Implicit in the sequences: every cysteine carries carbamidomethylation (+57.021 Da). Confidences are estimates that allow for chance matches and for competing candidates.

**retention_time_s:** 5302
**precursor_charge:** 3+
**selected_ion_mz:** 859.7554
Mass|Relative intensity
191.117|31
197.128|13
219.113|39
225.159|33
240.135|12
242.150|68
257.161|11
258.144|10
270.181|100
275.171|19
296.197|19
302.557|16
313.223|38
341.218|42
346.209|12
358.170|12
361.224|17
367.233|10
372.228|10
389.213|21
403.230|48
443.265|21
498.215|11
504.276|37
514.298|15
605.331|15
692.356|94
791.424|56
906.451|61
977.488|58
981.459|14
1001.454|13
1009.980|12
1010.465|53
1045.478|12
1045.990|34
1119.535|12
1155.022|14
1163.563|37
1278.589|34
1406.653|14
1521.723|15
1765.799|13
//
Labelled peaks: 270.18 is b(3), 692.36 is y(7), 242.15 is GLA internal, 906.45 is y(9), 977.49 is y(10), 791.42 is y(8), 403.23 is y(4), 341.22 is b(4), 219.11 is AF internal, 313.22 is a(4), 1163.56 is y(11), 504.28 is y(5), 1278.59 is y(12), 191.12 is AF-CO internal, 275.17 is y(2), 1521.72 is y(14), 605.33 is y(6), 981.46 is y(18)^2, 197.13 is PV internal, 1765.80 is y(16), 1001.45 is y(19)-NH3^2, 346.21 is y(3), 358.17 is TGAQ internal, 1045.48 is y(20)^2, 1009.98 is y(19)^2, 257.16 is y(2)-H2O, 258.14 is y(2)-NH3
Matches:
  VGLAFAGPVEDDKDWADVSTTGAQK (prob. 0.99)
Elemental formula: C113H173N29O40; Explained intensity: 75%; Backbone bonds with an ion: 18 of 24; Observed mass: 2576.244 Da

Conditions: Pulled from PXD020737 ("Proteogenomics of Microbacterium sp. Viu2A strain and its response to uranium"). Source organism: Microbacterium sp. Recorded for this sample: strain: Viu2A. Digestion was done with trypsin. Spectra were acquired on Q Exactive HF.